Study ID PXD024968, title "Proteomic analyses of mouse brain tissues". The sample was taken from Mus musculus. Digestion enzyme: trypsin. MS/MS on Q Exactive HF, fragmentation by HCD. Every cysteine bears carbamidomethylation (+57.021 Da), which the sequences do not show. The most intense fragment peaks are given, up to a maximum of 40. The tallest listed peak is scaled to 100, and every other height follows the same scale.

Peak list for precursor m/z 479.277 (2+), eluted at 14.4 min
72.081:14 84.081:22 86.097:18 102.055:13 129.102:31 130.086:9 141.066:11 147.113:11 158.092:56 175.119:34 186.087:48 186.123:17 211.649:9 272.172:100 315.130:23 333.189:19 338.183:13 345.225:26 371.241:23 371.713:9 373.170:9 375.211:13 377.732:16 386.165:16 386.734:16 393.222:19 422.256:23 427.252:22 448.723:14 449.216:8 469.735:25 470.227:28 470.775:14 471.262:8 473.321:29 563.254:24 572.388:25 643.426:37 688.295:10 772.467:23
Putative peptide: NAEAVKGLR
Conf.: secure
Modifications: none
Calculated mass: 956.5403 Da
Explained intensity: 51%
Cleavages seen: 7 of 8
Observed mass: 956.539 Da
Order not fixed by the main ion series: G7-L8
Interpreted peaks:
imm. V: 72.081
imm. K-NH3: 84.081
imm. L/I: 86.097
imm. E: 102.055
a(2): 158.092
y(1): 175.119
b(2): 186.087
KG internal: 186.123
b(3): 315.130
y(3): 345.225
y(7)-H2O^2+: 377.732
b(4): 386.165
y(7)^2+: 386.734
y(8)^2+: 422.256
y(4): 473.321
y(5): 572.388
y(6): 643.426
y(7): 772.467